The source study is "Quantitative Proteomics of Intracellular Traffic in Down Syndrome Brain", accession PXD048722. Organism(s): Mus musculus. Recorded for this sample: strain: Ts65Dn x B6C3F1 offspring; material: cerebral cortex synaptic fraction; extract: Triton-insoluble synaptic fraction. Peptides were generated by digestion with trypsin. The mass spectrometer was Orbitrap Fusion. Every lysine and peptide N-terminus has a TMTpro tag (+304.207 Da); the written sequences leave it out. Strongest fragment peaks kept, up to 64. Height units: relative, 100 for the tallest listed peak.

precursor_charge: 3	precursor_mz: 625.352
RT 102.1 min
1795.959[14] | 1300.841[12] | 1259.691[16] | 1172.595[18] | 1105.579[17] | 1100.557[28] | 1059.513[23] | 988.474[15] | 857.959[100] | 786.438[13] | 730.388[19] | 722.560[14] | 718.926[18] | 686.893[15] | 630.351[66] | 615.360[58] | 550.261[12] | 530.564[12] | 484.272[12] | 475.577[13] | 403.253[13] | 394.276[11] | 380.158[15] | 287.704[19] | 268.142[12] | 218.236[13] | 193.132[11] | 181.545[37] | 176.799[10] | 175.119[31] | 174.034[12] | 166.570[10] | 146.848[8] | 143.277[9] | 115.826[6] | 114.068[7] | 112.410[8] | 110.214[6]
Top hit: LRQLAEEDLAQQR
P(correct): 99%
PTMs: only the fixed ones | Matched intensity: 40% | Bond coverage: 9 of 12 | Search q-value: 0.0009 | Source protein: Plectin (Plec, Q9QXS1) | Residues whose order the peaks leave open: L1-R2, A10-Q11
Fragment assignments:
175.119,y1
615.360,y5
730.388,y6
988.474,y8
1059.513,y9
1172.595,y10
287.704,b2²⁺
1259.691,b8
630.351,b8²⁺
686.893,b9²⁺
786.438,b11²⁺